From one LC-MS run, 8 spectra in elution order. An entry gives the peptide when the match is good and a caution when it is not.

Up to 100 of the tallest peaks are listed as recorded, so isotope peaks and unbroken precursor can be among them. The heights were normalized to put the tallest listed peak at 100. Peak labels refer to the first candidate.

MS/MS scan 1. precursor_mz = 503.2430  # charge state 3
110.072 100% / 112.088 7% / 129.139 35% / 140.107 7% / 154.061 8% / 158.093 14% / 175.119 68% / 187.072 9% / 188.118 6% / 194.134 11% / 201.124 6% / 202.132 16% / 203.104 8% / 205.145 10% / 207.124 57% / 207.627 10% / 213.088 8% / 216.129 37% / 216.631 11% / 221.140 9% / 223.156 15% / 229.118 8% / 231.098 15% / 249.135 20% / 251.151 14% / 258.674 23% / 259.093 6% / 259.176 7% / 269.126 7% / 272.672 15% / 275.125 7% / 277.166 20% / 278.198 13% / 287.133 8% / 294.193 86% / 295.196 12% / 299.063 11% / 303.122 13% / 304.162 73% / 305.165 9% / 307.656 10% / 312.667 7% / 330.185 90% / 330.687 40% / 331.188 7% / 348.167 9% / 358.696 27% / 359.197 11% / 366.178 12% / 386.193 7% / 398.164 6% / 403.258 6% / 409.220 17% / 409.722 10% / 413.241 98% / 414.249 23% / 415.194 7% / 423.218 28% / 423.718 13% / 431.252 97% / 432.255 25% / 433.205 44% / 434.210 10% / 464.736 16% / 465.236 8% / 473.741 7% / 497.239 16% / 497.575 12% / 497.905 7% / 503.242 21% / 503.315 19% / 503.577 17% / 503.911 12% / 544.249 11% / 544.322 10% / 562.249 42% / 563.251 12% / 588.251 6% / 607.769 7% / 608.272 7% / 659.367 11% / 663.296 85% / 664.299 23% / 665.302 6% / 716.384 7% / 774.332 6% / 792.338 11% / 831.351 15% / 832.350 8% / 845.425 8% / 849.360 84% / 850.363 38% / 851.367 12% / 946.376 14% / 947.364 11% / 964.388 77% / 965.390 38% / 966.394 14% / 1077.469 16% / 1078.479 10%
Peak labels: 175.119 [y1]; 304.162 [y2]; 433.205 [y3]; 562.249 [y4]; 663.296 [y5]; 792.338 [y6]; 849.360 [y7]; 964.388 [y8]; 1077.469 [y9]; 607.769 [y10²⁺]; 294.193 [b2]; 431.252 [b3]; 216.129 [b3²⁺]; 272.672 [b4²⁺]; 659.367 [b5]; 330.185 [b5²⁺]; 716.384 [b6]; 358.696 [b6²⁺]; 845.425 [b7]; 423.218 [b7²⁺]; 473.741 [b8²⁺]; 158.093 [y1-NH3]; 287.133 [y2-NH3]; 415.194 [y3-H2O]; 774.332 [y6-H2O]; 831.351 [y7-H2O]; 946.376 [y8-H2O]; 947.364 [y8-NH3]; 277.166 [b2-NH3]; 413.241 [b3-H2O]; 207.124 [b3-H2O²⁺]; 464.736 [b8-H2O²⁺]; 129.139 [a1]; 403.258 [a3]; 497.239 [parent-H2O³⁺]; 503.242 [parent³⁺]; 187.072 [int. GE]; 201.124 [int. LD-CO]; 203.104 [int. ET-CO]; 213.088 [int. ET-H2O]; 223.156 [int. HL-CO]; 229.118 [int. LD]; 231.098 [int. ET]; 251.151 [int. HL]; 259.093 [int. EE]; 275.125 [int. HH]; 366.178 [int. HLD]; 110.072 [imm(H)]; 112.088 [imm(R-NH3)]; 207.627 [b3-H2O²⁺+i]; 216.631 [b3²⁺+i]; 295.196 [b2+i]; 305.165 [y2+i]; 330.687 [b5²⁺+i]; 331.188 [b5²⁺+2i]; 359.197 [b6²⁺+i]; 414.249 [b3-H2O+i]; 423.718 [b7²⁺+i]; 432.255 [b3+i]; 434.210 [y3+i]; 465.236 [b8-H2O²⁺+i]; 497.575 [parent-H2O³⁺+i]; 497.905 [parent-H2O³⁺+2i]; 503.577 [parent³⁺+i]; 503.911 [parent³⁺+2i]; 563.251 [y4+i]; 608.272 [y10²⁺+i]; 664.299 [y5+i]; 665.302 [y5+2i]; 832.350 [y7-H2O+i]; 850.363 [y7+i]; 851.367 [y7+2i]; 965.390 [y8+i]; 966.394 [y8+2i]; 1078.479 [y9+i]
Potential peptides:
1. [+28.0313]-KHHLDGETEEER [0.80]
2. K[+28.0313]HHLDGETEEER [0.10]
Protein's organism: Mus musculus

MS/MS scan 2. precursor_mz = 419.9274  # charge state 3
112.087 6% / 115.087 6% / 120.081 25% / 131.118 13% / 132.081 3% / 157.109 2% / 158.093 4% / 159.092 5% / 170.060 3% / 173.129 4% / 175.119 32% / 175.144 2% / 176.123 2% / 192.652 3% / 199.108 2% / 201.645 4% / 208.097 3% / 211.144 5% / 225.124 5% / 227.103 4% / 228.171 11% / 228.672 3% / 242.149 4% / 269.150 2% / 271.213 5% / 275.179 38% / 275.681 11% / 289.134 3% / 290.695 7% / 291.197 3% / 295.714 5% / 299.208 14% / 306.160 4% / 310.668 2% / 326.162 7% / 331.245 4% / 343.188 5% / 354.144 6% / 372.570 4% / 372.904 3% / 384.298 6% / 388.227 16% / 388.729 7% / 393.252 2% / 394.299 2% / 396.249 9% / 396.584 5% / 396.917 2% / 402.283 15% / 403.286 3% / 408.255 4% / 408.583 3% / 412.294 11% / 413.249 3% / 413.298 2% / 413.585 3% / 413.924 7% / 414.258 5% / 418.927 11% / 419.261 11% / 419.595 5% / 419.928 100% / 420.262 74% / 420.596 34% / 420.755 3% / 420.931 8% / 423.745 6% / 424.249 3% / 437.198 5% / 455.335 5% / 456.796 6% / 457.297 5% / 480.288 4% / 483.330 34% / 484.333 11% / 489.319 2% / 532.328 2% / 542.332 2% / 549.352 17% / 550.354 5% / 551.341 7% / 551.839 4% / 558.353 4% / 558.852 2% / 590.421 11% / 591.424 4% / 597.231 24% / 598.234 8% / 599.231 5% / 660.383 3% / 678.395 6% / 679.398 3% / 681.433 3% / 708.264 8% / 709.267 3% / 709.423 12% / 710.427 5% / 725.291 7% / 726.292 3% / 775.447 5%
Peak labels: 175.119 [y1]; 331.245 [y2]; 402.283 [y3]; 201.645 [y3²⁺]; 549.352 [y4]; 275.179 [y4²⁺]; 678.395 [y5]; 775.447 [y6]; 388.227 [y6²⁺]; 423.745 [y7²⁺]; 480.288 [y8²⁺]; 558.353 [y9²⁺]; 372.570 [y9³⁺]; 396.249 [y10³⁺]; 299.208 [b3]; 412.294 [b4]; 483.330 [b5]; 290.695 [b6²⁺]; 709.423 [b7]; 542.332 [b10²⁺]; 157.109 [y1-H2O]; 158.093 [y1-NH3]; 532.328 [y4-NH3]; 660.383 [y5-H2O]; 115.087 [a2]; 271.213 [a3]; 384.298 [a4]; 455.335 [a5]; 681.433 [a7]; 413.924 [parent-H2O³⁺]; 419.928 [parent³⁺]; 199.108 [int. PE-CO]; 227.103 [int. PE]; 228.171 [int. AK[+28.0313]]; 112.087 [imm(R-NH3)]; 120.081 [imm(F)]; 176.123 [y1+i]; 275.681 [y4²⁺+i]; 291.197 [b6²⁺+i]; 372.904 [y9³⁺+i]; 388.729 [y6²⁺+i]; 396.584 [y10³⁺+i]; 396.917 [y10³⁺+2i]; 403.286 [y3+i]; 413.298 [b4+i]; 414.258 [parent-H2O³⁺+i]; 420.262 [parent³⁺+i]; 420.596 [parent³⁺+2i]; 420.931 [parent³⁺+3i]; 424.249 [y7²⁺+i]; 484.333 [b5+i]; 550.354 [y4+i]; 558.852 [y9²⁺+i]; 679.398 [y5+i]; 710.427 [b7+i]
Potential peptides:
1. AAK[+28.0313]LAPEFAK[+28.0313]R [0.90]
Molecular formula: C59H100N16O14

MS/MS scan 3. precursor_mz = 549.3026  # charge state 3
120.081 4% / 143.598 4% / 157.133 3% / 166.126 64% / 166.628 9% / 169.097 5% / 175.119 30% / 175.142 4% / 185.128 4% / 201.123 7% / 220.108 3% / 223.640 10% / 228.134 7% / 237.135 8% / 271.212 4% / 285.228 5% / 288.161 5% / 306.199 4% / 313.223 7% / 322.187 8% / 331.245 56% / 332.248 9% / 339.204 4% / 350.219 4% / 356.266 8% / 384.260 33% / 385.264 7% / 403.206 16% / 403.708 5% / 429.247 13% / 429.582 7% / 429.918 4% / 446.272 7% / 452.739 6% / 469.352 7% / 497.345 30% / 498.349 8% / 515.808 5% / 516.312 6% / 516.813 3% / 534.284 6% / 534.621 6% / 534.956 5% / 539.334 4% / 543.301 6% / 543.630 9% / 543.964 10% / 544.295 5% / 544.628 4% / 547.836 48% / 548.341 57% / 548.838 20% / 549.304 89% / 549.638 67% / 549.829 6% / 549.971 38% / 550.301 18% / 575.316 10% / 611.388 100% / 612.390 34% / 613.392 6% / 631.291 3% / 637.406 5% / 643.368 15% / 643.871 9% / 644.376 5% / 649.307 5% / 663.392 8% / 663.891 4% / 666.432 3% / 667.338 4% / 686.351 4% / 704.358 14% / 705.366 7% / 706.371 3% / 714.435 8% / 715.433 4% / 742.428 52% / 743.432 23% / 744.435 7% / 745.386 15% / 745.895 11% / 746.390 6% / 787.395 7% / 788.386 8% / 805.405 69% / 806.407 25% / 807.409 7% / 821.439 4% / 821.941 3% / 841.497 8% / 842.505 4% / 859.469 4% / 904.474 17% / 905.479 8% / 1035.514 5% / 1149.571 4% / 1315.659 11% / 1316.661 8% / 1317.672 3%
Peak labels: 175.119 [y1]; 331.245 [y2]; 166.126 [y2²⁺]; 446.272 [y3]; 223.640 [y3²⁺]; 575.316 [y4]; 288.161 [y4²⁺]; 704.358 [y5]; 805.405 [y6]; 403.206 [y6²⁺]; 904.474 [y7]; 452.739 [y7²⁺]; 1035.514 [y8]; 667.338 [y11²⁺]; 745.386 [y13²⁺]; 313.223 [b3]; 384.260 [b4]; 497.345 [b5]; 611.388 [b6]; 306.199 [b6²⁺]; 742.428 [b7]; 841.497 [b8]; 1315.659 [b12]; 429.247 [y3-NH3]; 686.351 [y5-H2O]; 787.395 [y6-H2O]; 788.386 [y6-NH3]; 285.228 [a3]; 356.266 [a4]; 469.352 [a5]; 714.435 [a7]; 543.301 [parent-H2O³⁺]; 543.630 [parent-NH3³⁺]; 549.304 [parent³⁺]; 157.133 [int. AI-CO]; 185.128 [int. AI]; 201.123 [int. VT]; 228.134 [int. IN]; 166.628 [y2²⁺+i]; 332.248 [y2+i]; 385.264 [b4+i]; 403.708 [y6²⁺+i]; 498.349 [b5+i]; 543.964 [parent-NH3³⁺+i]; 544.295 [parent-NH3³⁺+2i]; 544.628 [parent-NH3³⁺+3i]; 549.638 [parent³⁺+i]; 549.971 [parent³⁺+2i]; 550.301 [parent³⁺+3i]; 612.390 [b6+i]; 613.392 [b6+2i]; 705.366 [y5+i]; 706.371 [y5+2i]; 715.433 [a7+i]; 743.432 [b7+i]; 744.435 [b7+2i]; 806.407 [y6+i]; 807.409 [y6+2i]; 842.505 [b8+i]; 905.479 [y7+i]; 1316.661 [b12+i]; 1317.672 [b12+2i]
Potential peptides:
1. K[+28.0313]GVAINMVTEEDK[+28.0313]R [0.85]
2. [+28.0313]-KGVAINMVTEEDK[+28.0313]R [0.05]
Molecular formula: C70H124N20O23S
Protein's organism: Mus musculus

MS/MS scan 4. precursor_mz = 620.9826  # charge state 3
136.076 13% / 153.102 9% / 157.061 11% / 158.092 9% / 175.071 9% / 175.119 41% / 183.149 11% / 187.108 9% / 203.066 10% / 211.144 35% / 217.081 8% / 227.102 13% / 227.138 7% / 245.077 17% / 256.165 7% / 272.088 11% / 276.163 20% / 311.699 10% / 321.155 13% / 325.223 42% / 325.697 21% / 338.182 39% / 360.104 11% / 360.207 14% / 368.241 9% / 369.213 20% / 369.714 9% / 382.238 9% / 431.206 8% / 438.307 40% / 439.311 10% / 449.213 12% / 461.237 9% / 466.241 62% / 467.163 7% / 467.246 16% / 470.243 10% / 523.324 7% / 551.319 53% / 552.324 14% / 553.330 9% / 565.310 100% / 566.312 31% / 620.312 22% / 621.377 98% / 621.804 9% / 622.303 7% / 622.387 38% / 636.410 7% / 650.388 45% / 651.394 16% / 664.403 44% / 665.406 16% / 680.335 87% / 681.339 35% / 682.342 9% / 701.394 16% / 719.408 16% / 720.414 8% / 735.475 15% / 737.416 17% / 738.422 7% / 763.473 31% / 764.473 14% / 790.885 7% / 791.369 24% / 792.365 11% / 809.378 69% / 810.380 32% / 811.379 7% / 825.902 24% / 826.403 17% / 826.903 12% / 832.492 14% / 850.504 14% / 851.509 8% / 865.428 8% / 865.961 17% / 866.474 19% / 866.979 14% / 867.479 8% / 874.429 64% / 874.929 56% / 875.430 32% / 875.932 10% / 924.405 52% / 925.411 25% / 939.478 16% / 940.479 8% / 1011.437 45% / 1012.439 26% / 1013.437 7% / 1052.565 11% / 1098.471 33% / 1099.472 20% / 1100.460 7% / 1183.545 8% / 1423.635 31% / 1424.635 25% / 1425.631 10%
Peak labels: 175.119 [y1]; 338.182 [y2]; 466.241 [y3]; 565.310 [y4]; 680.335 [y5]; 809.378 [y6]; 924.405 [y7]; 1011.437 [y8]; 1098.471 [y9]; 1423.635 [y12]; 825.902 [y14²⁺]; 874.429 [y15²⁺]; 211.144 [b2]; 438.307 [b4]; 664.403 [b6]; 763.473 [b7]; 382.238 [b7²⁺]; 850.504 [b8]; 1052.565 [b10]; 158.092 [y1-NH3]; 321.155 [y2-NH3]; 449.213 [y3-NH3]; 791.369 [y6-H2O]; 865.428 [y15-H2O²⁺]; 832.492 [b8-H2O]; 183.149 [a2]; 636.410 [a6]; 735.475 [a7]; 157.061 [int. SS-H2O]; 175.071 [int. SS]; 187.108 [int. VS]; 203.066 [int. SD]; 217.081 [int. DE-CO]; 227.102 [int. PE]; 245.077 [int. DE]; 325.223 [int. PAK[+28.0313]]; 360.104 [int. DED]; 551.319 [int. PAK[+28.0313]PE]; 650.388 [int. PAK[+28.0313]PEV]; 136.076 [imm(Y)]; 439.311 [b4+i]; 467.246 [y3+i]; 552.324 [int. PAK[+28.0313]PE+i]; 553.330 [int. PAK[+28.0313]PE+2i]; 566.312 [y4+i]; 651.394 [int. PAK[+28.0313]PEV+i]; 665.406 [b6+i]; 681.339 [y5+i]; 682.342 [y5+2i]; 764.473 [b7+i]; 792.365 [y6-H2O+i]; 810.380 [y6+i]; 811.379 [y6+2i]; 826.403 [y14²⁺+i]; 826.903 [y14²⁺+2i]; 851.509 [b8+i]; 874.929 [y15²⁺+i]; 875.430 [y15²⁺+2i]; 875.932 [y15²⁺+3i]; 925.411 [y7+i]; 1012.439 [y8+i]; 1013.437 [y8+2i]; 1099.472 [y9+i]; 1424.635 [y12+i]; 1425.631 [y12+2i]
Potential peptides:
1. LPAK[+28.0313]PEVSSDEDVQYR [0.90]
Molecular formula: C81H129N21O29
Protein's organism: Mus musculus

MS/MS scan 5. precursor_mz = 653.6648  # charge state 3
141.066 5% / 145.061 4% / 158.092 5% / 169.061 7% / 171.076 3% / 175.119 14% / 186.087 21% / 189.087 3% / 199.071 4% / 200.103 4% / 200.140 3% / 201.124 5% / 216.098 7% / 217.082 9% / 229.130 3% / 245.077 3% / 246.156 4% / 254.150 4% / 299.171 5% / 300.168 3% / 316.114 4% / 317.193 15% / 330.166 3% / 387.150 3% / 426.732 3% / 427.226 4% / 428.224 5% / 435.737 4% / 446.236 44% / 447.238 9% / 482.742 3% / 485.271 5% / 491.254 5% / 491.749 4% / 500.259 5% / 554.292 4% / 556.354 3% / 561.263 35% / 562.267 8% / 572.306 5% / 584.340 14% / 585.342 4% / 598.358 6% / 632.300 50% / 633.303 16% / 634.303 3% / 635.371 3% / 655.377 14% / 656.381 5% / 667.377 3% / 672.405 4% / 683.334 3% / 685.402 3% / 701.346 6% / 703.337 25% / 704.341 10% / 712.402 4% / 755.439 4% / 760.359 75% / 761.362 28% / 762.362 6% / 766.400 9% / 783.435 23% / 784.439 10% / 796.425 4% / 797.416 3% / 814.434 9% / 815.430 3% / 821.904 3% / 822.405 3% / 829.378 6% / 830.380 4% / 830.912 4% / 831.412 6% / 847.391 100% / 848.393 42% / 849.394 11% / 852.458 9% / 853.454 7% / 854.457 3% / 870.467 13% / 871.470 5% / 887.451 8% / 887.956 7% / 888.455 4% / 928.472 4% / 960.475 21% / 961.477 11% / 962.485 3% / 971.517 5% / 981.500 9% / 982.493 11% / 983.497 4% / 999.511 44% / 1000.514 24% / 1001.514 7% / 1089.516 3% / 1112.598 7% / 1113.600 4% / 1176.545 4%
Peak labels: 175.119 [y1]; 246.156 [y2]; 317.193 [y3]; 446.236 [y4]; 561.263 [y5]; 632.300 [y6]; 703.337 [y7]; 760.359 [y8]; 847.391 [y9]; 960.475 [y10]; 1089.516 [y11]; 1176.545 [y12]; 830.912 [y16²⁺]; 887.451 [y17²⁺]; 186.087 [b2]; 299.171 [b3]; 584.340 [b5]; 655.377 [b6]; 783.435 [b7]; 870.467 [b8]; 435.737 [b8²⁺]; 999.511 [b9]; 500.259 [b9²⁺]; 1112.598 [b10]; 821.904 [b16²⁺]; 229.130 [y2-NH3]; 300.168 [y3-NH3]; 428.224 [y4-H2O]; 829.378 [y9-H2O]; 169.061 [b2-NH3]; 852.458 [b8-H2O]; 426.732 [b8-H2O²⁺]; 427.226 [b8-NH3²⁺]; 981.500 [b9-H2O]; 982.493 [b9-NH3]; 491.254 [b9-H2O²⁺]; 158.092 [a2]; 755.439 [a7]; 971.517 [a9]; 145.061 [int. SG]; 189.087 [int. SE-CO]; 199.071 [int. SE-H2O]; 200.103 [int. AQ]; 201.124 [int. LS]; 216.098 [int. QS]; 217.082 [int. SE]; 245.077 [int. DE]; 316.114 [int. ADE]; 330.166 [int. SEL]; 387.150 [int. AADE]; 485.271 [int. EK[+28.0313]AQ]; 447.238 [y4+i]; 562.267 [y5+i]; 585.342 [b5+i]; 633.303 [y6+i]; 634.303 [y6+2i]; 656.381 [b6+i]; 704.341 [y7+i]; 761.362 [y8+i]; 762.362 [y8+2i]; 784.439 [b7+i]; 822.405 [b16²⁺+i]; 830.380 [y9-H2O+i]; 831.412 [y16²⁺+i]; 848.393 [y9+i]; 849.394 [y9+2i]; 853.454 [b8-H2O+i]; 854.457 [b8-H2O+2i]; 871.470 [b8+i]; 887.956 [y17²⁺+i]; 888.455 [y17²⁺+2i]; 961.477 [y10+i]; 962.485 [y10+2i]; 983.497 [b9-NH3+i]; 1000.514 [b9+i]; 1001.514 [b9+2i]; 1113.600 [b10+i]
Potential peptides:
1. ANLEK[+28.0313]AQSELSGAADEAAR [0.90]
Molecular formula: C80H135N25O32
Protein's organism: Mus musculus

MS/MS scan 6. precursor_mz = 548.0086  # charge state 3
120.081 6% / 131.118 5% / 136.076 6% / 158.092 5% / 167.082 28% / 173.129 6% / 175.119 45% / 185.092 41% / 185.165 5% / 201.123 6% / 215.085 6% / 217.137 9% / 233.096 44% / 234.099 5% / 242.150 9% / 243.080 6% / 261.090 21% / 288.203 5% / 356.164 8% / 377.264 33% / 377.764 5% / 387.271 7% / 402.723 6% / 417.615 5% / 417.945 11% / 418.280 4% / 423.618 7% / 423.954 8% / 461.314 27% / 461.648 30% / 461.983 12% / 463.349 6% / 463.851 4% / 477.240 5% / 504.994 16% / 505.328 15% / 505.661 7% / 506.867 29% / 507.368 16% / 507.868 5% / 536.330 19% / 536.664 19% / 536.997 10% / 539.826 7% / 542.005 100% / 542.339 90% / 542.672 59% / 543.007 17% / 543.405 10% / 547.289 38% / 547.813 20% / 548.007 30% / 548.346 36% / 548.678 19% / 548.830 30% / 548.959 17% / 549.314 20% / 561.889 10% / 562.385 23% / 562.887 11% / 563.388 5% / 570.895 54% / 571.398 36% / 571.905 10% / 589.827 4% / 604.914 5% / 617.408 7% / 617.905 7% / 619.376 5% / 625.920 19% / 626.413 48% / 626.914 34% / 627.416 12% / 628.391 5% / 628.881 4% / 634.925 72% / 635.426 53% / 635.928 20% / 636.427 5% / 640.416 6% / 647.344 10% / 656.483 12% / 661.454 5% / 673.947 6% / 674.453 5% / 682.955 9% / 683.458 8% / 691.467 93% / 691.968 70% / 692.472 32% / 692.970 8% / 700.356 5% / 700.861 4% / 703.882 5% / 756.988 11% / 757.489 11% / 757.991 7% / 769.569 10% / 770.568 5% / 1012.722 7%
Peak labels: 175.119 [y1]; 288.203 [y2]; 387.271 [y3]; 656.483 [y5]; 769.569 [y6]; 463.349 [y7²⁺]; 1012.722 [y8]; 506.867 [y8²⁺]; 570.895 [y9²⁺]; 634.925 [y10²⁺]; 423.618 [y10³⁺]; 691.467 [y11²⁺]; 461.314 [y11³⁺]; 756.988 [y12²⁺]; 504.994 [y12³⁺]; 261.090 [b2]; 158.092 [y1-NH3]; 561.889 [y9-H2O²⁺]; 562.385 [y9-NH3²⁺]; 625.920 [y10-H2O²⁺]; 626.413 [y10-NH3²⁺]; 682.955 [y11-NH3²⁺]; 243.080 [b2-H2O]; 356.164 [b3-H2O]; 619.376 [b10-H2O²⁺]; 233.096 [a2]; 542.005 [parent-H2O³⁺]; 548.007 [parent³⁺]; 242.150 [int. LQ]; 234.099 [a2+i]; 423.954 [y10³⁺+i]; 461.648 [y11³⁺+i]; 461.983 [y11³⁺+2i]; 463.851 [y7²⁺+i]; 505.328 [y12³⁺+i]; 505.661 [y12³⁺+2i]; 507.368 [y8²⁺+i]; 507.868 [y8²⁺+2i]; 542.339 [parent-H2O³⁺+i]; 542.672 [parent-H2O³⁺+2i]; 543.007 [parent-H2O³⁺+3i]; 548.346 [parent³⁺+i]; 548.678 [parent³⁺+2i]; 562.887 [y9-NH3²⁺+i]; 563.388 [y9-NH3²⁺+2i]; 571.398 [y9²⁺+i]; 626.914 [y10-NH3²⁺+i]; 627.416 [y10-NH3²⁺+2i]; 635.426 [y10²⁺+i]; 635.928 [y10²⁺+2i]; 636.427 [y10²⁺+3i]; 683.458 [y11-NH3²⁺+i]; 691.968 [y11²⁺+i]; 692.472 [y11²⁺+2i]; 692.970 [y11²⁺+3i]; 757.489 [y12²⁺+i]; 757.991 [y12²⁺+2i]; 770.568 [y6+i]
Potential peptides:
1. EMLQQSK[+28.0313]ILK[+28.0313]VIR [0.90]
Molecular formula: C74H136N20O19S

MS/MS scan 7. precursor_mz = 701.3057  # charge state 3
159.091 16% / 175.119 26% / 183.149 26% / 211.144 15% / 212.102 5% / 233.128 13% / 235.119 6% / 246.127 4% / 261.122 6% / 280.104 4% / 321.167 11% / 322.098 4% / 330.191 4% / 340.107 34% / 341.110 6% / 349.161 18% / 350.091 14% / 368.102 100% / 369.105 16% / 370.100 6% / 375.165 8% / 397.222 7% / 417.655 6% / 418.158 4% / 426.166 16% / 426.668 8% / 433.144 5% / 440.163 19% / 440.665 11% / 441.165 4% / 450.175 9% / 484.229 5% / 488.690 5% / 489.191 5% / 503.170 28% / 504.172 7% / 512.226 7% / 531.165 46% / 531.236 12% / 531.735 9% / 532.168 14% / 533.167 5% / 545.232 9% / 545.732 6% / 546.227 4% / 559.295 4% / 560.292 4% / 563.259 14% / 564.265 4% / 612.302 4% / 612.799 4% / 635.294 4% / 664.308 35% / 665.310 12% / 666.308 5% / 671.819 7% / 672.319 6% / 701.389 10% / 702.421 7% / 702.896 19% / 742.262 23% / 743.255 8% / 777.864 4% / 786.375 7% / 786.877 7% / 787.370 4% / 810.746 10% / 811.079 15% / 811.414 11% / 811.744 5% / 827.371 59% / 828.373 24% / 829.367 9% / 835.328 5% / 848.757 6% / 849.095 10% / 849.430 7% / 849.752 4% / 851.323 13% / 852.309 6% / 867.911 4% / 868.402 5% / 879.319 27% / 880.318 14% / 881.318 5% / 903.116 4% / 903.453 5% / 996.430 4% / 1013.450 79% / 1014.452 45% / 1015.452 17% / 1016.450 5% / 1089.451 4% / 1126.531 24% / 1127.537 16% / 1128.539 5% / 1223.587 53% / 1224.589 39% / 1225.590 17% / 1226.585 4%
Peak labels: 175.119 [y1]; 450.175 [y3]; 563.259 [y4]; 664.308 [y5]; 827.371 [y6]; 1013.450 [y7]; 1126.531 [y8]; 1223.587 [y9]; 612.302 [y9²⁺]; 786.375 [y12²⁺]; 867.911 [y13²⁺]; 368.102 [b3]; 531.165 [b4]; 742.262 [b6]; 879.319 [b7]; 440.163 [b7²⁺]; 488.690 [b8²⁺]; 1089.451 [b9]; 545.232 [b9²⁺]; 996.430 [y7-NH3]; 671.819 [y10-H2O²⁺]; 777.864 [y12-NH3²⁺]; 350.091 [b3-H2O]; 340.107 [a3]; 503.170 [a4]; 851.323 [a7]; 183.149 [int. PL-CO]; 211.144 [int. PL]; 212.102 [int. PN]; 233.128 [int. YP-CO]; 235.119 [int. HP]; 261.122 [int. YP]; 349.161 [int. PNH]; 375.165 [int. YPN]; 397.222 [int. PLW]; 512.226 [int. HYPN]; 559.295 [int. PNHPL]; 159.091 [imm(W)]; 341.110 [a3+i]; 369.105 [b3+i]; 440.665 [b7²⁺+i]; 441.165 [b7²⁺+2i]; 489.191 [b8²⁺+i]; 504.172 [a4+i]; 532.168 [b4+i]; 533.167 [b4+2i]; 545.732 [b9²⁺+i]; 564.265 [y4+i]; 612.799 [y9²⁺+i]; 665.310 [y5+i]; 666.308 [y5+2i]; 672.319 [y10-H2O²⁺+i]; 786.877 [y12²⁺+i]; 828.373 [y6+i]; 880.318 [b7+i]; 881.318 [b7+2i]; 1014.452 [y7+i]; 1015.452 [y7+2i]; 1016.450 [y7+3i]; 1127.537 [y8+i]; 1128.539 [y8+2i]; 1224.589 [y9+i]; 1225.590 [y9+2i]; 1226.585 [y9+3i]
Potential peptides:
1. C[+39.9949]SHYPNHPLWYTLC[+57.0215]DR [0.70]

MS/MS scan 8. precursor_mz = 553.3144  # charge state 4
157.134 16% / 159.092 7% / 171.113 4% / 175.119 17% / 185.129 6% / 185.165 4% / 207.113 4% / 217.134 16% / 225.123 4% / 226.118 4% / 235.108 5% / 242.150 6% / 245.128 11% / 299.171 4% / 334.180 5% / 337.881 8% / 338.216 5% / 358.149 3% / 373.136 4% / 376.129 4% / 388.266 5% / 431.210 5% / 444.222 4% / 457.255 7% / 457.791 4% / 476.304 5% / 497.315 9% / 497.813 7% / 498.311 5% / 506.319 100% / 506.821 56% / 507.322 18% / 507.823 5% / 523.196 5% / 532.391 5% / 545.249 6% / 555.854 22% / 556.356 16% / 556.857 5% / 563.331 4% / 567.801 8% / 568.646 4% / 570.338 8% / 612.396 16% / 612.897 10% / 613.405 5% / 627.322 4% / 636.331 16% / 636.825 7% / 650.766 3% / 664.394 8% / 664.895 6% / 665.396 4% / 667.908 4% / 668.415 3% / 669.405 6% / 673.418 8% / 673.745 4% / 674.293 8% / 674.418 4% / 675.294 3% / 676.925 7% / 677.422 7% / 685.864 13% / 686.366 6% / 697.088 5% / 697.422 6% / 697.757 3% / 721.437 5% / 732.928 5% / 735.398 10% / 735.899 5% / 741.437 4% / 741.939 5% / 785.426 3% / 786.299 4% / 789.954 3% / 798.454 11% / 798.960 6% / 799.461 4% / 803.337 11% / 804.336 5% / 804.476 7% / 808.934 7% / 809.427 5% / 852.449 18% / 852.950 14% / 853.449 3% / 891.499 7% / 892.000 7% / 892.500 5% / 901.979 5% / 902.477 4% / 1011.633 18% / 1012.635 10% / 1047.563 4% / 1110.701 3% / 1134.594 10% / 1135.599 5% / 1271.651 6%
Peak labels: 175.119 [y1]; 388.266 [y3]; 457.791 [y7²⁺]; 1011.633 [y8]; 506.319 [y8²⁺]; 337.881 [y8³⁺]; 1110.701 [y9]; 555.854 [y9²⁺]; 612.396 [y10²⁺]; 741.437 [y12²⁺]; 798.454 [y13²⁺]; 891.499 [y14²⁺]; 185.129 [b2]; 497.315 [y8-H2O²⁺]; 667.908 [y11-H2O²⁺]; 732.928 [y12-NH3²⁺]; 789.954 [y13-NH3²⁺]; 157.134 [a2]; 217.134 [int. PF-CO]; 226.118 [int. PQ]; 242.150 [int. QI]; 245.128 [int. PF]; 373.136 [int. NEE]; 431.210 [int. PFW]; 545.249 [int. PFWN]; 674.293 [int. PFWNE]; 803.337 [int. PFWNEE]; 159.092 [imm(W)]; 338.216 [y8³⁺+i]; 497.813 [y8-H2O²⁺+i]; 498.311 [y8-H2O²⁺+2i]; 506.821 [y8²⁺+i]; 507.322 [y8²⁺+2i]; 507.823 [y8²⁺+3i]; 556.356 [y9²⁺+i]; 556.857 [y9²⁺+2i]; 612.897 [y10²⁺+i]; 668.415 [y11-H2O²⁺+i]; 675.294 [int. PFWNE+i]; 741.939 [y12²⁺+i]; 798.960 [y13²⁺+i]; 799.461 [y13²⁺+2i]; 804.336 [int. PFWNEE+i]; 892.000 [y14²⁺+i]; 892.500 [y14²⁺+2i]; 1012.635 [y8+i]
Potential peptides:
1. ALPFWNEEIVPQIK[+28.0313]EGK[+28.0313]R [0.85]
Molecular formula: C104H164N26O27
Protein's organism: Mus musculus

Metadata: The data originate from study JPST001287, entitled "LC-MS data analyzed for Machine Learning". Source organism: Mus musculus. Method study using machine learning to classify true peptide chromatographic peaks versus noise in LC-MS/MS data. Tryptic digests of a single mouse liver were analysed unlabelled for algorithm training and evaluation, and as a 1:1 mixture of light and heavy dimethyl-labelled peptides for a quantitative test. The sample: strain: C57BL/6; material: liver; health: healthy adult male; extract: tryptic and Lys-C peptides; mix: light and heavy dimethyl-labelled liver digest 1:1. Enzymatic digestion was performed using trypsin. The data come from Q Exactive.